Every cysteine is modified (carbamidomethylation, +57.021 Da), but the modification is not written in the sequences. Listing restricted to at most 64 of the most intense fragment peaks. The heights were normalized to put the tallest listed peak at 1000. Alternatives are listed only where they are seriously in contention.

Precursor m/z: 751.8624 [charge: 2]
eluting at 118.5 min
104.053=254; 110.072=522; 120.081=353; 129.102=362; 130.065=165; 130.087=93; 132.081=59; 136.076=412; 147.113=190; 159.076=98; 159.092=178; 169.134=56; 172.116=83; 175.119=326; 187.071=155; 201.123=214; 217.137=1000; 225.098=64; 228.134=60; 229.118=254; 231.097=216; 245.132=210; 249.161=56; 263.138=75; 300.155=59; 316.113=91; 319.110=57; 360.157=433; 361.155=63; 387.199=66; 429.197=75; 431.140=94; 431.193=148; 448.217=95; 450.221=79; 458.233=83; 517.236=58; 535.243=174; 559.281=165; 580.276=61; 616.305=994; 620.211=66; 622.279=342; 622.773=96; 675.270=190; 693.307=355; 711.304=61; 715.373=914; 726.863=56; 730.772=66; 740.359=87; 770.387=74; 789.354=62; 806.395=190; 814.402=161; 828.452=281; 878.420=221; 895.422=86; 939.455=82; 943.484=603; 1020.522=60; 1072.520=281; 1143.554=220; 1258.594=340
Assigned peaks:
217.137,a2
616.305,y6
715.373,y7
943.484,y9
360.157,b3
1258.594,y12
828.452,y8
1072.520,y10
104.053,immonium M
229.118,internal-LD
1143.554,y11
231.097,y2
201.123,internal-LD-CO
245.132,b2
675.270,b6
559.281,y5
187.071,internal-DA
431.193,b4
159.076,internal-GT
431.140,internal-DAED
316.113,internal-DAE
458.233,y4
429.197,internal-LDAE
387.199,y3
300.155,internal-LDA
Proposed peptide: MLDAEDIVGTARPD
Confidence: confident
Modified residues: none
Elemental formula: C62H103N17O24S
Theoretical neutral mass: 1501.7083 Da
Mass error: +1.3 ppm
Precursor neutral mass: 1501.710 Da
Residues whose order the peaks leave open: M1-L2, P13-D14

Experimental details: Taxon: Homo sapiens. Recorded for this sample: material: peripheral blood mononuclear cell nuclear extract; treatment: none (nuclear proteome); extract: nuclear extract, FASP digest; method: label-free, SAX fractionation; fraction: SAX pH 4. Which fragmentation method? HCD.